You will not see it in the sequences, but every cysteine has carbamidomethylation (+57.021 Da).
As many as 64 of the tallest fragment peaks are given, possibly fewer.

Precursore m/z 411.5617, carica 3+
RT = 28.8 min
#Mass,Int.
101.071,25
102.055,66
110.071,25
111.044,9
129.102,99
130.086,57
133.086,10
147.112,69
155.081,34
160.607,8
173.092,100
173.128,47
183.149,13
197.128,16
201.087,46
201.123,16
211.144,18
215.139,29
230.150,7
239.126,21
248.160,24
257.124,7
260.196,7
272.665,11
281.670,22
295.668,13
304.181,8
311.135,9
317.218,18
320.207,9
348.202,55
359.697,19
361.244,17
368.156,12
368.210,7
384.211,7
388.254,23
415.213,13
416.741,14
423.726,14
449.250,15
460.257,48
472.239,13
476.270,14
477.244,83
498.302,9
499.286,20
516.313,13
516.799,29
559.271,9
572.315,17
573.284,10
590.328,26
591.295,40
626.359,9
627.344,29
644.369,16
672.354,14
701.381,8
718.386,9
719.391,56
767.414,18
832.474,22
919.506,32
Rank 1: AELSLKDDLTK
Chance of being right: 99%
Modifications: none
Elemental formula: C53H93N13O20
Theoretical neutral mass: 1231.6660 Da
Mass error: -2.2 ppm
Cleavages seen: 9 of 10
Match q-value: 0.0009
Fragment matches: a2 173.092, y1-H2O 129.102, y1 147.112, imm E 102.055, y1-NH3 130.086, y6 719.391, y8(2+) 460.257, b2 201.087, y5 591.295, y8 919.506, y9(2+) 516.799, y2 248.160, y7 832.474, y10-H2O(2+) 572.315, y3 361.244, y4 476.270, y7(2+) 416.741, LKDD internal 472.239, y5-H2O 573.284, y6-H2O 701.381, y2-H2O 230.150

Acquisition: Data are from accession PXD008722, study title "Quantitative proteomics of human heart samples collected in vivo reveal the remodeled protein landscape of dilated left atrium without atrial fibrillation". Sample species: Homo sapiens. Sample details: material: right atrium biopsy; clinical group: mitral valve regurgitation; fraction: 11. Protein cleavage by trypsin. Instrument and fragmentation method: Q Exactive, HCD.